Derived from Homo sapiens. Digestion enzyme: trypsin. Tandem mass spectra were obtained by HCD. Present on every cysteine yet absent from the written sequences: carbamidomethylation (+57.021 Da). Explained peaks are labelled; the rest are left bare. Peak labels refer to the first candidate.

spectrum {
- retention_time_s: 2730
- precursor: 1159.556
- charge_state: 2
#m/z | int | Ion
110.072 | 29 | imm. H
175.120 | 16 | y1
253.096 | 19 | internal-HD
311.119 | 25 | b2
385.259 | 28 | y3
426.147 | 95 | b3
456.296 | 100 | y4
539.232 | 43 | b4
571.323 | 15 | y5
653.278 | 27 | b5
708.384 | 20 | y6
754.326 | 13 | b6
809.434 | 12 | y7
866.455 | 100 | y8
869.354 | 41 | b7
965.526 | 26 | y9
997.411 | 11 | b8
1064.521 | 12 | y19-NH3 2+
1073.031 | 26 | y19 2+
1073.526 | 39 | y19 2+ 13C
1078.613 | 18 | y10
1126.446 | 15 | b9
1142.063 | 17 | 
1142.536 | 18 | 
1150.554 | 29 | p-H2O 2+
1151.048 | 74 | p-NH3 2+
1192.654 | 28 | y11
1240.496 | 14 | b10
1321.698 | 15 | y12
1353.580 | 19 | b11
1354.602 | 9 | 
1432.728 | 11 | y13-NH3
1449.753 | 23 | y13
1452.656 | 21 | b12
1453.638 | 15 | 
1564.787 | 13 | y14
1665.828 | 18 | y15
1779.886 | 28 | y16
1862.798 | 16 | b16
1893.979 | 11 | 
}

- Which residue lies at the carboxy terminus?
  Arginine, symbol R.

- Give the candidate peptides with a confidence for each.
  (+42.01)-MHDLNTDQENLVGTHDAPIR (0.99)

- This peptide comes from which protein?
  Mitotic checkpoint protein BUB3 (BUB3, O43684), residues 81 to 100.

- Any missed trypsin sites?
  None.

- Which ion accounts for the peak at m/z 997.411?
  Assignment for m/z 997.411: b8, i.e. the first 8 residues (MHDLNTDQ), charge 1+.